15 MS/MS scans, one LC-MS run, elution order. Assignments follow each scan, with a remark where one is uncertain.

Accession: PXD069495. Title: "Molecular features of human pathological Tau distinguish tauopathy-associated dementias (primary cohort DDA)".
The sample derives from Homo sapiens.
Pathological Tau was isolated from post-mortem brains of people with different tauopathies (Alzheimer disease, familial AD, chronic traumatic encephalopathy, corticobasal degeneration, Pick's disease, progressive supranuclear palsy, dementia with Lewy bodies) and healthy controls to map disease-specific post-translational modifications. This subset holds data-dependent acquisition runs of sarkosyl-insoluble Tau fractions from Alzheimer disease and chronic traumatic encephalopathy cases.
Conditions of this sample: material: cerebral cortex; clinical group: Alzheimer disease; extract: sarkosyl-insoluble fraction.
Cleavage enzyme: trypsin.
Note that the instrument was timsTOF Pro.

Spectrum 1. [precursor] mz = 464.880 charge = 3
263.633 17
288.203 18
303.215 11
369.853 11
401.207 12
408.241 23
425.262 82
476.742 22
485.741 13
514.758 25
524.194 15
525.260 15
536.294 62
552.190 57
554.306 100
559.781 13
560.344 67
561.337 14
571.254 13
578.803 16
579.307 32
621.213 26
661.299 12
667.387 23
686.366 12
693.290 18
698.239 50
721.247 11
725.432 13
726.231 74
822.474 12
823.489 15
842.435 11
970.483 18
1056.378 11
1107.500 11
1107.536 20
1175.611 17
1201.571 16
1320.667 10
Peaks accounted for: 288.203 [y2 +IR], 425.262 [y3 +H], 554.306 [y4 +E], 667.387 [y5 +I], 970.483 [y7 +EC[Propionamide]], 485.741 [y7(2+)], 1107.536 [y8 +H], 369.853 [y8(3+)], 552.190 [b4], 726.231 [b5 +C[Propionamide]], 408.241 [y3-17], 536.294 [y4-18], 476.742 [y7-18(2+)], 524.194 [a4], 698.239 [a5]
Peptide: [Gln->pyro-Glu]-QC[Propionamide]HEC[Propionamide]IEHIR
Confidence in the match: very high, 99%
Next best: none in contention

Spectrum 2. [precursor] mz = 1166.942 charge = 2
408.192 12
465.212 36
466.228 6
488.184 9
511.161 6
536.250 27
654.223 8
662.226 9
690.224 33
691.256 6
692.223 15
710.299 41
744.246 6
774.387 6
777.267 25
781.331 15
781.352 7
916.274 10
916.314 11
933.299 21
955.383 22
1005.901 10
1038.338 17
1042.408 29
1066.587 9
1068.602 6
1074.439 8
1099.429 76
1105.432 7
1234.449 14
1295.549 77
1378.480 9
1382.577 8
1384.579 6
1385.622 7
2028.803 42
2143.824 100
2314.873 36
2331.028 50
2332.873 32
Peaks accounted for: 408.192 [y3 +SC[Propionamide]K], 465.212 [y4 +G], 536.250 [y5 +A], 710.299 [y6 +C[Propionamide]], 781.331 [y7 +A], 955.383 [y8 +C[Propionamide]], 1042.408 [y9 +S], 1099.429 [y10 +G], 1295.549 [y12 +PV], 1382.577 [y13 +S], 2028.803 [y18], 2143.824 [y19 +D], 690.224 [b5], 1038.338 [b8 +SC[Propionamide]S], 1234.449 [b10 +PV], 1005.901 [y18-18(2+)], 933.299 [b7-18], 662.226 [a5], 2332.873 [p]
Peptide: [Acetyl]-M[Oxidation]DPNC[Propionamide]SC[Propionamide]SPVGSC[Propionamide]AC[Propionamide]AGSC[Propionamide]K
Confidence in the match: very high, 99%
Next best: none in contention

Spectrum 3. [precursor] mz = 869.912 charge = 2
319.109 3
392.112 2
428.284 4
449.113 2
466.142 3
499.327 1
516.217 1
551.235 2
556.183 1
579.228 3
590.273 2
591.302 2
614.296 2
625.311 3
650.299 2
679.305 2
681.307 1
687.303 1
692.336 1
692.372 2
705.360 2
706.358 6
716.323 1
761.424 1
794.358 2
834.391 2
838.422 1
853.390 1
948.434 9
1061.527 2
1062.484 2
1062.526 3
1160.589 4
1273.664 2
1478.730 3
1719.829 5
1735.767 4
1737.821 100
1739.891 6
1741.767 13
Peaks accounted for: 705.360 [y7], 834.391 [y8 +E], 948.434 [y9 +N], 1061.527 [y10 +I], 1160.589 [y11 +V], 1273.664 [y12 +I], 319.109 [b3 +NM[Oxidation]G], 466.142 [b4 +M[Oxidation]], 579.228 [b5 +I], 449.113 [b4-17], 614.296 [b6-64], 551.235 [a5]
Peptide: NM[Oxidation]GM[Oxidation]IVINEGSLDGTR
Confidence in the match: high, 90%
Next best: none in contention

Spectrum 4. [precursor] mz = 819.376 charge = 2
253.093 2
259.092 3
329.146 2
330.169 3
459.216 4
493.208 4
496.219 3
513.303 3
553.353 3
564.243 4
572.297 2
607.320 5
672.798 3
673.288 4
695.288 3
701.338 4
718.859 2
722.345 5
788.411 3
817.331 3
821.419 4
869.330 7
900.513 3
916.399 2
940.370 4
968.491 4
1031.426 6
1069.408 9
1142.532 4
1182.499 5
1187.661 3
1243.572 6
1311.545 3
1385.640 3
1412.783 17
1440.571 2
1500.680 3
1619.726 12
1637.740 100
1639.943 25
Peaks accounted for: 607.320 [y6], 722.345 [y7 +D], 821.419 [y8 +V], 968.491 [y9 +F], 1142.532 [y10 +C[Propionamide]], 1243.572 [y11 +T], 1385.640 [y13 +AA], 1500.680 [y14 +D], 253.093 [b2 +HD], 496.219 [b5 +AAT], 817.331 [b7 +C[Propionamide]F], 916.399 [b8 +V], 1031.426 [b9 +D], 1637.740 [p]
Peptide: HDAATC[Propionamide]FVDAGNAFK
Confidence in the match: very high, 99%
Next best: none in contention

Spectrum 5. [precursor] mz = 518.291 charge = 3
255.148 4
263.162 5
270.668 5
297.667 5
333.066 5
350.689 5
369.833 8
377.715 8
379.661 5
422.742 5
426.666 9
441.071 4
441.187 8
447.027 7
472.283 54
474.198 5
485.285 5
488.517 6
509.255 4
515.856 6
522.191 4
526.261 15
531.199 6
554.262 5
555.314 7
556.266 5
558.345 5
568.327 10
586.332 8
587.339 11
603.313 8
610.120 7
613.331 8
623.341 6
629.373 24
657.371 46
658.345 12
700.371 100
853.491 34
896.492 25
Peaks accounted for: 472.283 [y4], 603.313 [y5 +M], 700.371 [y6 +P], 350.689 [y6(2+)], 896.492 [y8 +PV], 485.285 [b4], 586.332 [b5 +T], 657.371 [b6 +A], 377.715 [b7(2+) +P], 853.491 [b8 +V], 568.327 [b5-18], 629.373 [a6], 554.262 [internal PMPDL]
Peptide: SRLQTAPVPMPDLK
Confidence in the match: very high, 99%
Next best: none in contention

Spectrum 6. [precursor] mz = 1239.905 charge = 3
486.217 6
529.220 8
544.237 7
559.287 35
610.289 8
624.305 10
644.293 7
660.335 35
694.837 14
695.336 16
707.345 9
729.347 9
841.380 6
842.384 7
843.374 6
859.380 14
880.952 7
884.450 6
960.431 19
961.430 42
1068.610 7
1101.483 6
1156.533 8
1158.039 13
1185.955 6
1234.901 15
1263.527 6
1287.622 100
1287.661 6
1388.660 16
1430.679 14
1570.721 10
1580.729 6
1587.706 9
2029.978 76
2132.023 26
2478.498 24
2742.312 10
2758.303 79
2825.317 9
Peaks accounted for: 559.287 [y5], 660.335 [y6 +T], 1287.622 [y13], 1388.660 [y14 +T], 694.837 [y14(2+)], 2029.978 [y21], 2758.303 [y29], 644.293 [b7], 859.380 [b10 +GSA], 960.431 [b11 +T], 1587.706 [b18], 841.380 [b10-18], 695.336 [y14(2+) iso1]
Peptide: SATPATDGSATPATDGSVTPATDGSITPATDGSVTPATDR
Confidence in the match: low, 60%
Next best: none in contention

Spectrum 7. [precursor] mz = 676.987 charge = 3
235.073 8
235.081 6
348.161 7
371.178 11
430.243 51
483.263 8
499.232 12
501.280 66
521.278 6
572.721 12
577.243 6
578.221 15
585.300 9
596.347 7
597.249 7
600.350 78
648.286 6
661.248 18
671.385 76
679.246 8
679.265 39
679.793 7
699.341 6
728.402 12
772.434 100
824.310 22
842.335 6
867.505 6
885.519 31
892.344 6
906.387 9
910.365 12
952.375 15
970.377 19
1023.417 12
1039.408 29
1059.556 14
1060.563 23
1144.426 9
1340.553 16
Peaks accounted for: 430.243 [y4], 501.280 [y5 +A], 600.350 [y6 +V], 671.385 [y7 +A], 772.434 [y8 +T], 885.519 [y9 +L], 1059.556 [y10 +C[Propionamide]], 235.073 [b2 +SM[Oxidation]], 348.161 [b3 +I], 578.221 [b5 +DD], 679.265 [b6 +T], 842.335 [b7 +Y], 970.377 [b8 +Q], 1144.426 [b9 +C[Propionamide]], 483.263 [y5-18], 867.505 [y9-18], 521.278 [y10-18(2+)], 661.248 [b6-18], 824.310 [b7-18], 906.387 [b8-64], 952.375 [b8-18], 1340.553 [b11-18]
Peptide: SM[Oxidation]IDDTYQC[Propionamide]LTAVAGTPR
Confidence in the match: very high, 99%
Next best: none in contention

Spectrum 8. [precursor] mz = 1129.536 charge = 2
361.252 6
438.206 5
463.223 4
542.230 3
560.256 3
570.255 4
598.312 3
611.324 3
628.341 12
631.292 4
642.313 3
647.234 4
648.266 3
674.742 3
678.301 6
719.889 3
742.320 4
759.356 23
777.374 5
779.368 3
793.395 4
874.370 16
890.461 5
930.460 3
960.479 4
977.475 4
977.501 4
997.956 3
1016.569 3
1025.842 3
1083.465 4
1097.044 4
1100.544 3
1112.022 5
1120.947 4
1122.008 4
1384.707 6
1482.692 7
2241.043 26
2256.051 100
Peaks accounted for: 361.252 [y3 +ITK], 1384.707 [y12], 560.256 [b5], 631.292 [b6 +A], 759.356 [b7 +Q], 874.370 [b8 +D], 1482.692 [y13-17], 742.320 [b7-17], 1083.465 [b10-17]
Peptide: NISC[Propionamide]AAQDPEDLSTFAYITK
Confidence in the match: low, 60%
Next best: none in contention

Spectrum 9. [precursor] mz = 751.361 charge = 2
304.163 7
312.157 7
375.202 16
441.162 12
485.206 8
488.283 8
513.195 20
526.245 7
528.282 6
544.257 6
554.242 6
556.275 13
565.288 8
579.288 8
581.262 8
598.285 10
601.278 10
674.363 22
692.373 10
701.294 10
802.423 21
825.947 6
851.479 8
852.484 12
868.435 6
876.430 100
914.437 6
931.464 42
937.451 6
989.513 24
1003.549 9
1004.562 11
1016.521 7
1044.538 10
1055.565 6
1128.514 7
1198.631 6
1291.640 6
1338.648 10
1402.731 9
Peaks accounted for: 565.288 [y4], 876.430 [y7 +PVD], 989.513 [y8 +I], 1338.648 [y11 +GYE], 513.195 [b4], 485.206 [a4], 312.157 [internal PVD], 556.275 [internal PVDML]
Peptide: YGYEIPVDMLC[Propionamide]K
Confidence in the match: high, 90%
Next best: none in contention

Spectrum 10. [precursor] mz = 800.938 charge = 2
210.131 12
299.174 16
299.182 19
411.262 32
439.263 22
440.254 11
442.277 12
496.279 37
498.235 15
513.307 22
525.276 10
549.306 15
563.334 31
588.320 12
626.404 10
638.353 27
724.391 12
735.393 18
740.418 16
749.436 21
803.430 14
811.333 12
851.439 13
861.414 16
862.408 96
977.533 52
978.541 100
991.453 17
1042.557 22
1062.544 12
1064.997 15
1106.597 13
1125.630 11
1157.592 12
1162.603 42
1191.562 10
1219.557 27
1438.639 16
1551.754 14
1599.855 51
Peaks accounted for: 563.334 [y5], 749.436 [y7 +SV], 977.533 [y9 +PM], 1162.603 [y11 +GQ], 638.353 [y12(2+) +I], 439.263 [b4], 496.279 [b5 +G], 411.262 [a4]
Peptide: [Gln->pyro-Glu]-QTIIGQPMSVTITTK
Confidence in the match: high, 90%
Next best: none in contention

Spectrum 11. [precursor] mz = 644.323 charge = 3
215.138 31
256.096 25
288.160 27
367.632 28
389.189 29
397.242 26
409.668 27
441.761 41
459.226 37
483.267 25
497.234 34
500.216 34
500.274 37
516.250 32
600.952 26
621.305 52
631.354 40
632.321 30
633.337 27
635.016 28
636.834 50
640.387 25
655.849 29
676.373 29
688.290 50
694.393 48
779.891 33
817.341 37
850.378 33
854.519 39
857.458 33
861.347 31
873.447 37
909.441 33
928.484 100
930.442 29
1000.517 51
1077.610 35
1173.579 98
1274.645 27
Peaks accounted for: 694.393 [y6], 857.458 [y7 +Y], 928.484 [y8 +A], 500.274 [y9(2+) +A], 1173.579 [y10 +C[Propionamide]], 636.834 [y11(2+) +V], 909.441 [y16(2+)], 676.373 [y6-18], 215.138 [a2]
Peptide: IEGDMIVC[Propionamide]AAYAHELPK
Confidence in the match: high, 90%
Next best: none in contention

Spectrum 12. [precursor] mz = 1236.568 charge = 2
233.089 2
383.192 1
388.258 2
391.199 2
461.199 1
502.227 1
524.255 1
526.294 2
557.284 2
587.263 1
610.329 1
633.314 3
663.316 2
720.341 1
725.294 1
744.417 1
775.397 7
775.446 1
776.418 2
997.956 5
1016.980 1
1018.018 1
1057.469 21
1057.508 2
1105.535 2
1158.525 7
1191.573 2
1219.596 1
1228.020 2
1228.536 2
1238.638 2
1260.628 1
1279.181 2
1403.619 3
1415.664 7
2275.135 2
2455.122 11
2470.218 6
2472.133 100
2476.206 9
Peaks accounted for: 633.314 [y5], 1057.469 [y9], 1158.525 [y10 +T], 1403.619 [y12 +C[Propionamide]A], 997.956 [y17(2+)], 391.199 [b3 +YNL], 775.397 [b7], 1415.664 [b12], 461.199 [b4-17], 2472.133 [p]
Peptide: YNLSPSIFFC[Propionamide]ATPPDDGNLC[Propionamide]R
Confidence in the match: high, 90%
Next best: none in contention

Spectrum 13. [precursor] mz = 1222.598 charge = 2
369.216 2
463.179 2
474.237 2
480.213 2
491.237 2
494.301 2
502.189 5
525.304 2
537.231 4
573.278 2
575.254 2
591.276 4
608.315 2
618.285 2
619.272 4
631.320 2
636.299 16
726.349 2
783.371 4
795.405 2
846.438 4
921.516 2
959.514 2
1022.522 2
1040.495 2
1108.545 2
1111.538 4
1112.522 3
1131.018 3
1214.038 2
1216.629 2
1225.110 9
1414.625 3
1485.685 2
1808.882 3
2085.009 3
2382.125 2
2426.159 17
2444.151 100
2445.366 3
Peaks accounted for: 726.349 [y6], 783.371 [y7 +G], 1414.625 [y13], 1485.685 [y14 +A], 1808.882 [y17 +PII], 480.213 [b4], 537.231 [b5 +G], 636.299 [b6 +V], 846.438 [b8 +PI], 959.514 [b9 +I], 463.179 [b4-17], 618.285 [b6-18], 619.272 [b6-17]
Peptide: QTYSGVPIIAANMDTVGTFEMAK
Confidence in the match: high, 90%
Next best: none in contention

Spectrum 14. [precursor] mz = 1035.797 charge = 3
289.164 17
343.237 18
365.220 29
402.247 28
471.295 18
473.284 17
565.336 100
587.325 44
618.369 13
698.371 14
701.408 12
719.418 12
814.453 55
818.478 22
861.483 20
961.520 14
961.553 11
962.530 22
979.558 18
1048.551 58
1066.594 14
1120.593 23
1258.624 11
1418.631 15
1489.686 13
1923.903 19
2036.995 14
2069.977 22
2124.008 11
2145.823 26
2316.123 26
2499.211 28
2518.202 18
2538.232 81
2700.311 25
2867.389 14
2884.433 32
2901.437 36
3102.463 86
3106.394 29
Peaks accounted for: 343.237 [y3 +PVK], 471.295 [y4 +Q], 861.483 [y7 +NYI], 2499.211 [y23], 2145.823 [b21], 2036.995 [y18-17], 2538.232 [y24-18]
Peptide: SSMDEGTAGSEAMATEEM[Oxidation]SNLVNYIQPVK
Confidence in the match: very low, 30%
Next best: SSMDEGTAGSEAM[Oxidation]ATEEMSNLVNYIQPVK (very low, 15%); SSM[Oxidation]DEGTAGSEAMATEEMSNLVNYIQPVK (very low, 10%)

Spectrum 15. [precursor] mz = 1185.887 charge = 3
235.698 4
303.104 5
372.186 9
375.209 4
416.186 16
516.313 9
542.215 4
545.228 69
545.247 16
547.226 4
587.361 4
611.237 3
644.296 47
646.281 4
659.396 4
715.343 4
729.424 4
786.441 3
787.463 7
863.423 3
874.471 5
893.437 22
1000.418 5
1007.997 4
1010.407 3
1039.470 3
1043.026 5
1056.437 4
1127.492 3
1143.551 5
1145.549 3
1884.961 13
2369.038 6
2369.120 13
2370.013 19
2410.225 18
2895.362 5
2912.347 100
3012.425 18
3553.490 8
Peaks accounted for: 516.313 [y5], 587.361 [y6 +A], 729.424 [y8 +AA], 786.441 [y9 +G], 893.437 [y19(2+)], 1884.961 [y20 +V], 2912.347 [y31], 303.104 [b2 +[Acetyl]-ME], 416.186 [b3 +L], 545.228 [b4 +E], 644.296 [b5 +V], 1056.437 [b9], 2895.362 [y31-17]
Peptide: [Acetyl]-MELEVPDEAESAEAGAVPSEAAWAAESGAAAGLAQK
Confidence in the match: high, 90%
Next best: none in contention